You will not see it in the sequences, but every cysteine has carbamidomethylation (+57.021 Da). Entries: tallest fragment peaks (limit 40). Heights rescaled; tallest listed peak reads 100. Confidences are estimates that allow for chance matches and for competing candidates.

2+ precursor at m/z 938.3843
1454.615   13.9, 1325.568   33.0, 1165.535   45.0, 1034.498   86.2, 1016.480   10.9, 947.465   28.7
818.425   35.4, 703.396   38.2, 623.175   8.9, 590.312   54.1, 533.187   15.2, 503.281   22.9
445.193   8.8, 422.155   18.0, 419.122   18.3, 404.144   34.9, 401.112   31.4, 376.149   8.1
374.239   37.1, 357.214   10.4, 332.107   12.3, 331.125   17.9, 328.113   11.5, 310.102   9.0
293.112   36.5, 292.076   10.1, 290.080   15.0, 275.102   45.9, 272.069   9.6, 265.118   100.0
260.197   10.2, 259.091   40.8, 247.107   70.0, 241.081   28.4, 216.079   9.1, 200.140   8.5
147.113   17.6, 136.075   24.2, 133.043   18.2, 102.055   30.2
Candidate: EYEECMSEDLSENIK 0.99
Formula: C76H118N18O33S2 | Theoretical neutral mass: 1874.7550 Da | Precursor error: -0.5 ppm | Matched intensity: 88% | Neutral mass: 1874.754 Da | Order not shown by the fragments: E1-Y2
Annotated peaks:
ion	m/z
a1	102.055
immonium C(cam)	133.043
immonium Y	136.075
y1	147.113
internal EE-18	241.081
internal EE	259.091
y2	260.197
a2	265.118
internal EC-18	272.069
b2-18	275.102
internal EC	290.080
internal CM	292.076
b2	293.112
internal SEN	331.125
internal SED	332.107
y3-17	357.214
y3	374.239
internal EEC-18	401.112
b3-18	404.144
internal EEC	419.122
b3	422.155
internal SEDL	445.193
y4	503.281
b4-18	533.187
y5	590.312
y6	703.396
y7	818.425
y8	947.465
y9-18	1016.480
y9	1034.498
y10	1165.535
y11	1325.568
y12	1454.615

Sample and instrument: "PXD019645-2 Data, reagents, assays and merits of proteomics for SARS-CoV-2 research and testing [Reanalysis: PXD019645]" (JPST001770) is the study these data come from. The proteins were cleaved with trypsin. Instrument: Orbitrap Fusion Lumos.